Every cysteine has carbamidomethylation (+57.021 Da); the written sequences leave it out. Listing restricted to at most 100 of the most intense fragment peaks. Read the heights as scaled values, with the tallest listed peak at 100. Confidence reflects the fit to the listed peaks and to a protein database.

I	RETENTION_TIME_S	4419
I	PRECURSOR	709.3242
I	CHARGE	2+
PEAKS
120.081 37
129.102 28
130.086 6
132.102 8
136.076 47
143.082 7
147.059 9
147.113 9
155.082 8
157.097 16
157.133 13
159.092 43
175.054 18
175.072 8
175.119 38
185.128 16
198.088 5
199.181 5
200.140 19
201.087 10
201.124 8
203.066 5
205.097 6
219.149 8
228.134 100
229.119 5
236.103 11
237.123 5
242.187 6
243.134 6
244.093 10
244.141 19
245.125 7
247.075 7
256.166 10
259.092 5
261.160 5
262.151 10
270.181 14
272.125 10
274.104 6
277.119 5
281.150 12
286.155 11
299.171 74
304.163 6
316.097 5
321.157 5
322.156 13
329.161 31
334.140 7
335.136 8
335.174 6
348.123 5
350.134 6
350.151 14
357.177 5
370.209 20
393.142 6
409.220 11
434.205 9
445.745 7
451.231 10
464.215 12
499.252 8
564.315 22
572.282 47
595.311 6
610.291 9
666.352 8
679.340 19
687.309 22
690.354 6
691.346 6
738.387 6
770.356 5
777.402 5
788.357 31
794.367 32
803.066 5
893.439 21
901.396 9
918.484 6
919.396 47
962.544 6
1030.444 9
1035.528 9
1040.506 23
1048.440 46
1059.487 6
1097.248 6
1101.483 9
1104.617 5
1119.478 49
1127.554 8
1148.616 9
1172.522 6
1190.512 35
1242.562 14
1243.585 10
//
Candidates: {"(carb)-ALAAEMTDYFSR": "secure, 99%"}
Elemental formula: C61H92N16O21S; Error: -0.4 ppm; Intensity explained: 50%; Bonds covered: 10 of 11; Source protein: Activating signal cointegrator 1 complex subunit 3 (ASCC3, Q8N3C0); Precursor neutral mass: 1416.634 Da; Order not shown by the fragments: A1-L2
Annotated peaks: {"y1": 175.12, "y2": 262.15, "y3": 409.22, "y4": 572.28, "y5": 687.31, "y6": 788.36, "y7": 919.40, "y8": 1048.44, "y9": 1119.48, "y10": 1190.51, "b2": 228.13, "b3": 299.17, "b4": 370.21, "b5": 499.25, "y2-H2O": 244.14, "y2-NH3": 245.13, "a2": 200.14, "int(AA)": 143.08, "int(LA-CO)": 157.13, "int(LA)": 185.13, "int(AE)": 201.09, "int(LAA)": 256.17, "int(AAE)": 272.13, "int(MTD)": 348.12, "immonium F": 120.08, "immonium Y": 136.08}

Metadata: Sample origin: Homo sapiens. The proteins were cleaved with trypsin. Fragmentation method: HCD.